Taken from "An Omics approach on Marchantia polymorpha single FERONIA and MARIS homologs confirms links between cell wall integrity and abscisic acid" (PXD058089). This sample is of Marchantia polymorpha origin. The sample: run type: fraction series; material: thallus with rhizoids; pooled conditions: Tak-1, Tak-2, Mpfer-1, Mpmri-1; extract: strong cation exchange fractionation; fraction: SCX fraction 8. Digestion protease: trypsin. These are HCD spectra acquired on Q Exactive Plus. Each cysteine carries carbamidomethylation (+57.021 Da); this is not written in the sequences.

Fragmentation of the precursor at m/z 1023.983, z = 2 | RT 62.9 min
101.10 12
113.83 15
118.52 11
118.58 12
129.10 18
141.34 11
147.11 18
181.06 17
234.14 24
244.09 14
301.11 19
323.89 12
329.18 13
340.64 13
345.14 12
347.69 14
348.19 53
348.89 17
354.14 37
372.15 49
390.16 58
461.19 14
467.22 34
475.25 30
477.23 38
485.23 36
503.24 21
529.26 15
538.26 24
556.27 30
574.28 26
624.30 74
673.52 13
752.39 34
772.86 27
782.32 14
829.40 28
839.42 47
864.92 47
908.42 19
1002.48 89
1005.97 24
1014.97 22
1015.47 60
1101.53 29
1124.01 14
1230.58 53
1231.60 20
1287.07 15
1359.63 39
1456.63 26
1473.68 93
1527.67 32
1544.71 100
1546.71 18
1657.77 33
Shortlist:
- GSSSALANEEVYSKFENSK | firm, 99%
Modifications: none
Chemical formula: C87H135N23O34
Calculated monoisotopic mass: 2045.9542 Da
Matched intensity: 74%
Bond coverage: 16 of 18
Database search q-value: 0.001
From protein: Serine hydroxymethyltransferase (AXG93_3384s1220, A0A176WEH5)
Residues: 29-47
Species: Marchantia polymorpha
Termini: one end was not made by the enzyme
Peaks accounted for:
| m/z | ion |
|---|---|
| 129.10 | y1-H2O |
| 147.11 | y1 |
| 234.14 | y2 |
| 244.09 | internal-NE |
| 301.11 | b4-H2O |
| 348.19 | y3 |
| 372.15 | b5-H2O |
| 390.16 | b5 |
| 475.25 | a6 |
| 477.23 | y4 |
| 485.23 | b6-H2O |
| 503.24 | b6 |
| 556.27 | b7-H2O |
| 574.28 | b7 |
| 624.30 | y5 |
| 752.39 | y6 |
| 772.86 | y13 2+ |
| 829.40 | y14 2+ |
| 839.42 | y7 |
| 864.92 | y15 2+ |
| 908.42 | y16 2+ |
| 1002.48 | y8 |
| 1014.97 | p-H2O 2+ |
| 1015.47 | p-NH3 2+ |
| 1101.53 | y9 |
| 1230.58 | y10 |
| 1359.63 | y11 |
| 1456.63 | y12-NH3 |
| 1473.68 | y12 |
| 1527.67 | y13-NH3 |
| 1544.71 | y13 |